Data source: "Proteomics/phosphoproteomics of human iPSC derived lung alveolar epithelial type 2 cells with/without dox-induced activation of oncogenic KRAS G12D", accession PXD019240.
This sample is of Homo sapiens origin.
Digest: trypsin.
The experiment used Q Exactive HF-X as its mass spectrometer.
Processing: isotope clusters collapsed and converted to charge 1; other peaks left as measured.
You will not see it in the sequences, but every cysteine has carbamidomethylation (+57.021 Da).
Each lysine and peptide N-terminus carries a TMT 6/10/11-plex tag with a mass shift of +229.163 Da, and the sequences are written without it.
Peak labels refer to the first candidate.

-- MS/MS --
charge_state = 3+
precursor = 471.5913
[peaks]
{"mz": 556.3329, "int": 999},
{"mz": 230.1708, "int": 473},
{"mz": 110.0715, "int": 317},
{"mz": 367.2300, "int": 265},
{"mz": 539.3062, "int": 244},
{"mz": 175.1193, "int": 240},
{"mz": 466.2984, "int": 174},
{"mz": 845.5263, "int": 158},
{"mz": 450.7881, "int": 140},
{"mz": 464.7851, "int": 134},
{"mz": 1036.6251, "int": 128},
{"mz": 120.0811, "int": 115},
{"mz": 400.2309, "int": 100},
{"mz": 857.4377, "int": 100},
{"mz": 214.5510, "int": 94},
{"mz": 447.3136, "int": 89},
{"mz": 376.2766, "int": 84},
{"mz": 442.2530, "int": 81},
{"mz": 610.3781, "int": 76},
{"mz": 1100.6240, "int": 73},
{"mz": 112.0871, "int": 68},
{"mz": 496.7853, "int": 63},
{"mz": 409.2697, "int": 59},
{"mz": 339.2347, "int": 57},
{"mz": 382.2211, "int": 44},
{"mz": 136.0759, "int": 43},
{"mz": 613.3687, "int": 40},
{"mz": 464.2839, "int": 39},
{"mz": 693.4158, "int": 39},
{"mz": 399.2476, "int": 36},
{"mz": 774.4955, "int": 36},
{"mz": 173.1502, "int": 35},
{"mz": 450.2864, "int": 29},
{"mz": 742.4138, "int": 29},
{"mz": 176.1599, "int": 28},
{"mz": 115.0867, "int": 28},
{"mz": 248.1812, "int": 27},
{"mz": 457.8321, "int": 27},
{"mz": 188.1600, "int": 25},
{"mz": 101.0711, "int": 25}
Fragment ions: 175.1193 y1 +R, 556.3329 y4 +PQR, 367.2300 b1 +H, 466.2984 b2 +V, 613.3687 b3 +F, 742.4138 b4 +E, 857.4377 b5 +D, 442.2530 y3-NH3, 539.3062 y4-NH3, 339.2347 a1, 382.2211 int. PQR, 101.0711 imm. Q, 110.0715 imm. H, 112.0871 imm. R-NH3, 120.0811 imm. F, 230.1708 intact tag
Proposed peptides:
#1 HVFEDPQRR 99%
Theoretical neutral mass: 1411.7523 Da; Mass error: -0.2 ppm; Share of listed intensity explained: 67%; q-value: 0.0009; Species: Homo sapiens; Precursor neutral mass: 1411.752 Da; Order not fixed by the main ion series: P6-R8